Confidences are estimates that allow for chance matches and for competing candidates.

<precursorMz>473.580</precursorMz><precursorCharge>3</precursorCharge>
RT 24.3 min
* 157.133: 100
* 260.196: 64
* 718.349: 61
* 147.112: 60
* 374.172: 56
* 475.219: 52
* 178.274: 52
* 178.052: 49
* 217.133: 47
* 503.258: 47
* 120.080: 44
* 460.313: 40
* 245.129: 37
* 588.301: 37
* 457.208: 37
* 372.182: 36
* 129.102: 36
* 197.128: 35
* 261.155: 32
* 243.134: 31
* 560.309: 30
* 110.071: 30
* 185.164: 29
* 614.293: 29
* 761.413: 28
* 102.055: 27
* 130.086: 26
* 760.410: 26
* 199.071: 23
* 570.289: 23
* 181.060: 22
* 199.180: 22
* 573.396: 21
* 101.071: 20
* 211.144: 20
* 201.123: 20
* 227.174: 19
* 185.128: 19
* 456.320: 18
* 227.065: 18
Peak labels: 147.112 (y1 +K); 261.155 (y3 +GG); 503.258 (y5 +NQ); 718.349 (y7 +SQ); 245.129 (b2 +PF); 374.172 (b3 +E); 475.219 (b4 +T); 588.301 (b5 +L); 129.102 (y1-H2O); 130.086 (y1-NH3); 372.182 (y4-NH3); 614.293 (y6-NH3); 457.208 (b4-H2O); 570.289 (b5-H2O); 217.133 (a2); 560.309 (a5); 199.180 (int(LL-CO)); 201.123 (int(LS)); 227.174 (int(LL)); 101.071 (imm. Q); 102.055 (imm. E); 120.080 (imm. F)
What it could be:
* PFETLLSQNQGGK | 99%
Chemical formula: C62H99N17O21 | Intensity explained: 56% | Cleavages seen: 8 of 12 | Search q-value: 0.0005 | Source protein: Glutathione S-transferase P (GSTP1, P09211) | Position in protein: 129-141 | Taxon: Homo sapiens | Measured neutral mass: 1417.718 Da | Order not fixed by the main ion series: P1-F2, S7-Q8, N9-Q10

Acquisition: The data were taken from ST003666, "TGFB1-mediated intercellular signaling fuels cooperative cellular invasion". Taxonomy: Homo sapiens. The sample: material: conditioned medium; strain: leader subpopulation. Proteolytic enzyme: trypsin. Data were collected with HCD fragmentation on Thermo Orbitrap Fusion Lumos Tribrid.